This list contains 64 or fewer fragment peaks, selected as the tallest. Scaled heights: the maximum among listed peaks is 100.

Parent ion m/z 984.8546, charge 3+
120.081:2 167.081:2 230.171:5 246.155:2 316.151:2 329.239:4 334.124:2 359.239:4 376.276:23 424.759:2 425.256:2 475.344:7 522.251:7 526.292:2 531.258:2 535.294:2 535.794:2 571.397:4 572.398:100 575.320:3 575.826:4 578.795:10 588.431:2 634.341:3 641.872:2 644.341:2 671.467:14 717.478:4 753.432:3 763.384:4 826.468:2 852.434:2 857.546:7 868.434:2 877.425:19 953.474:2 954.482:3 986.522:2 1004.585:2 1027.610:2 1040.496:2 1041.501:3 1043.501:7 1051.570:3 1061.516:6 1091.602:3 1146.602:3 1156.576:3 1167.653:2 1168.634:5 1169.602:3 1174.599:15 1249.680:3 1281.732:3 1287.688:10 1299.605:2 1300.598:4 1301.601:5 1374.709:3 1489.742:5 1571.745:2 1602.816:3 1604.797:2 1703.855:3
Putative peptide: [+229.1629]-QFEENPSIISDLTGTSM[+15.9949]WVPVK[+229.1629]
P(correct): 99%
Modifications: a TMT 6/10/11-plex tag on the N-terminus, oxidation on M17 and a TMT 6/10/11-plex tag on K22
Molecular formula: C127[13C]8H212N28[15N]2O41S
Matched intensity: 69%
Bonds covered: 17 of 21
Precursor neutral mass: 2951.542 Da
Order not shown by the fragments: Q1-E3, P6-S7, G14-T15
Annotation:
120.081: F immonium
230.171: tag ion
316.151: internal ISD
334.124: internal M[+15.9949]W
376.276: y1
475.344: y2
572.398: y3
634.341: b3
671.467: y4
763.384: b4
857.546: y5
877.425: b5
1004.585: y6
1027.610: y7-CH4SO
1043.501: b7-H2O
1061.516: b7
1091.602: y7
1146.602: a8
1156.576: b8-H2O
1174.599: b8
1249.680: y9
1287.688: b9
1374.709: b10
1489.742: b11
1602.816: b12
1703.855: b13
Probably co-isolated: [+229.1629]-VPPETIDSVIVGNVMQSSSDAAYLAR, 3+, precursor 983.52. Ions: y2 246.155, y3 359.239, b5 753.432, y9 953.474, y10 1040.496, b9 1167.653, y12 1299.605

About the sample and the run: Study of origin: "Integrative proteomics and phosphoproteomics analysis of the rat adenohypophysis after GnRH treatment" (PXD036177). Source species: Rattus norvegicus. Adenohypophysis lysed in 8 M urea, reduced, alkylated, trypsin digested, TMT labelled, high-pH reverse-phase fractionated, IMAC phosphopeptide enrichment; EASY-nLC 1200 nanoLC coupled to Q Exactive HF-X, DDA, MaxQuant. The sample: material: adenohypophysis; multiplexed conditions: negative control and GnRH (gonadorelin) treated. The proteins were cleaved with trypsin. Note that fragmentation was by HCD.